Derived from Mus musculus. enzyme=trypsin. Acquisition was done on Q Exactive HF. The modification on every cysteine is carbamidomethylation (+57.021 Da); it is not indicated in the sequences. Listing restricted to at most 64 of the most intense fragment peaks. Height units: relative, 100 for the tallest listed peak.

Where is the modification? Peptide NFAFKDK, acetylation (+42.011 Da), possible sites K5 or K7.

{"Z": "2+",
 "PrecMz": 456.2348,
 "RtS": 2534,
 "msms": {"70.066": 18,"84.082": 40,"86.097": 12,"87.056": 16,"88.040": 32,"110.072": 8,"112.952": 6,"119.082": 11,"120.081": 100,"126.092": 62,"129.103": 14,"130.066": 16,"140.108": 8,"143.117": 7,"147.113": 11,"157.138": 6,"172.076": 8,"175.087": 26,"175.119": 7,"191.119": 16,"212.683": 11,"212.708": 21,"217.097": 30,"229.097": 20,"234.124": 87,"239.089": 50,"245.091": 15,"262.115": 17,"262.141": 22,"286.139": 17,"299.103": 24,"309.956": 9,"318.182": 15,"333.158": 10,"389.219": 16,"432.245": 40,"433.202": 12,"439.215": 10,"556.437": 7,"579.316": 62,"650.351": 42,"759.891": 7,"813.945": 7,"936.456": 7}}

What is seen for y1 at 147.113 and y2 at 262.141 fits K5 and does not fit K7. Modification site K5, peptide NFAFK(ac)DK.

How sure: 99%
Peak annotations: [(84.082, "imm(K-NH3)"), (87.056, "a1"), (88.040, "imm(D)"), (120.081, "imm(F)"), (126.092, "imm(K(ac)-NH3)"), (129.103, "y1-H2O"), (143.117, "imm(K(ac))"), (147.113, "y1"), (234.124, "a2"), (245.091, "b2-NH3"), (262.115, "b2"), (262.141, "y2"), (286.139, "int. K(ac)D"), (318.182, "int. FK(ac)"), (333.158, "b3"), (389.219, "int. AFK(ac)"), (432.245, "y3"), (579.316, "y4"), (650.351, "y5")]